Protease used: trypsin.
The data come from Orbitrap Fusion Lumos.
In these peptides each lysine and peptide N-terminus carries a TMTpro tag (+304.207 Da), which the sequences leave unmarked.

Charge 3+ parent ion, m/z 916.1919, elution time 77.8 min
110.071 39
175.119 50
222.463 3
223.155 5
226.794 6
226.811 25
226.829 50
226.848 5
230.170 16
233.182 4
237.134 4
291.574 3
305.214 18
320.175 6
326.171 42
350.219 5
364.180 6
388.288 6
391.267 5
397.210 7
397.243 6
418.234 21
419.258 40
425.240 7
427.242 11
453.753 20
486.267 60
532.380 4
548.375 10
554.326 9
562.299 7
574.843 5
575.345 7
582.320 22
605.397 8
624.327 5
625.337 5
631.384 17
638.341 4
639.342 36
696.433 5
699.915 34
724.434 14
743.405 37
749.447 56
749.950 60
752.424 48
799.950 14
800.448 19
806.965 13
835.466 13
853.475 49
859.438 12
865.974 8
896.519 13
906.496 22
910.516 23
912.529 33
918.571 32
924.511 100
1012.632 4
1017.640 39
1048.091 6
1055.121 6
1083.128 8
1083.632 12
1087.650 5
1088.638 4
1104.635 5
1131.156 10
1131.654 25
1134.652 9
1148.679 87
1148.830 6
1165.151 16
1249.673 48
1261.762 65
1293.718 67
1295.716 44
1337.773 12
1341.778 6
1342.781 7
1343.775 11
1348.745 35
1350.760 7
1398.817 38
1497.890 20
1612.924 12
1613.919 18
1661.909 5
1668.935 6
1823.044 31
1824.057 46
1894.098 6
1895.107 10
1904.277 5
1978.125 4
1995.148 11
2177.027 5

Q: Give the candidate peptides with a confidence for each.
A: {"NYGITAPIDVHLMVKPVDR": "99%"}

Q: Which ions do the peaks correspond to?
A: b6+ at 924.511, y7+ at 1148.679, y8+ at 1261.762, y4+ at 486.267, y10++ iso1 at 749.950, y10++ at 749.447, y1+ at 175.119, b5+ at 853.475, b4+ at 752.424, b9+ at 1249.673, y13+ iso1 at 1824.057, int(PID) at 326.171, b1+ at 419.258, y6+ at 1017.640, imm H at 110.071, y9+ at 1398.817, b11++ at 743.405, b3+ at 639.342, b10+ at 1348.745, y9++ at 699.915, y5+ at 918.571, y13+ at 1823.044, y7-NH3+ at 1131.654, precursor-NH3+++ at 910.516, b2+ at 582.320, b6-H2O+ at 906.496, y10+ at 1497.890, b12++ iso1 at 800.448, y11+ iso1 at 1613.919, whole tag at 305.214, y8++ at 631.384, a4+ at 724.434, b12++ at 799.950, b5-H2O+ at 835.466, a6+ at 896.519, y11++ at 806.965, y11+ at 1612.924, y17++ iso1 at 1083.632, y15+ at 1995.148, y14+ iso1 at 1895.107, b15++ at 1131.156, a2+ at 554.326, b8+ at 1134.652, y17++ at 1083.128, int(PIDV) at 425.240, int(APID) at 397.210, int(PIDVH) at 562.299, y7++ iso1 at 575.345, y14+ at 1894.098, y7++ at 574.843, a1+ at 391.267, int(VHL) at 350.219, int(VK) at 532.380, y15-NH3+ at 1978.125, int(VH) at 237.134

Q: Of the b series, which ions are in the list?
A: b1, b2, b3, b4, b5, b6, b8, b9, b10, b11, b12 and b15.

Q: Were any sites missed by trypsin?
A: None present.

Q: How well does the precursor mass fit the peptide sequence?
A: The calculated m/z is 916.1905, so the error is +1.5 ppm.

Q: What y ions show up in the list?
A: y1, y4, y5, y6, y7, y8, y9, y10, y11, y13, y14, y15 and y17.